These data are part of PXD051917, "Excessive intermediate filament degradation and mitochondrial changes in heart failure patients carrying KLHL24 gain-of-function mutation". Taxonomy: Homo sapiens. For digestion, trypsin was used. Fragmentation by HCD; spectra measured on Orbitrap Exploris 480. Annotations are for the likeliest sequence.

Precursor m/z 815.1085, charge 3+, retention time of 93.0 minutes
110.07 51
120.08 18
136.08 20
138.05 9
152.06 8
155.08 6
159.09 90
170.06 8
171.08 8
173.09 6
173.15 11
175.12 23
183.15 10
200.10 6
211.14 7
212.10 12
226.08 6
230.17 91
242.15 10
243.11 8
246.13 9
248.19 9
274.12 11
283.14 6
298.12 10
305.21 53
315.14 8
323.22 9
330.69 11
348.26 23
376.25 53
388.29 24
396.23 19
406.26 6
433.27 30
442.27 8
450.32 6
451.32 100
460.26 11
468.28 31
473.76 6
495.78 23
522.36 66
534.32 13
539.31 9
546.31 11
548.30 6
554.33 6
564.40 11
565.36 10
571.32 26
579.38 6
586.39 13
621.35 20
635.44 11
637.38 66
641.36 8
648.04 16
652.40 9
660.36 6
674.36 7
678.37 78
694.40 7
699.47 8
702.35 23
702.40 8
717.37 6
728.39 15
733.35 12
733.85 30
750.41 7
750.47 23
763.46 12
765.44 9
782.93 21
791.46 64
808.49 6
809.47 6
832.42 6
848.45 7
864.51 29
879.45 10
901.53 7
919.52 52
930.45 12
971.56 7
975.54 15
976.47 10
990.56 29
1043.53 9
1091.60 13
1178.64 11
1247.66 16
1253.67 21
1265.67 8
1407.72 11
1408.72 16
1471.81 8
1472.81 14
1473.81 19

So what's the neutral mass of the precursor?
By the relation M = (m/z − 1.00728) × 3, M is 2442.304 Da.

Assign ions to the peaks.
451.32 y1 +K(tmtpro); 522.36 y2 +A; 637.38 y3 +D; 750.47 y4 +L; 864.51 y5 +N; 433.27 b1 +(tmtpro)-Q; 534.32 b2 +T; 621.35 b3 +S; 678.37 b4 +G; 791.46 b5 +L; 919.52 b6 +Q; 990.56 b7 +A; 1091.60 b8 +T; 1178.64 b9 +S; 1265.67 b10 +S; 975.54 y6-NH3; 660.36 b4-H2O; 1247.66 b10-H2O; 763.46 a5; 159.09 Imm-W; 305.21 whole tag

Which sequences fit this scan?
(tmtpro)-QTSGLQATSSWQNLDAK(tmtpro)
Reliability: 0.99

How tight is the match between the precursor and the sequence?
The calculated m/z is 815.1073, so the error is +1.5 ppm.

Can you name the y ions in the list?
y1, y2, y3, y4 and y5.

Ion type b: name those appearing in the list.
b1, b2, b3, b4, b5, b6, b7, b8, b9 and b10.

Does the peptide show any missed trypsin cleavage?
Missed sites: 0.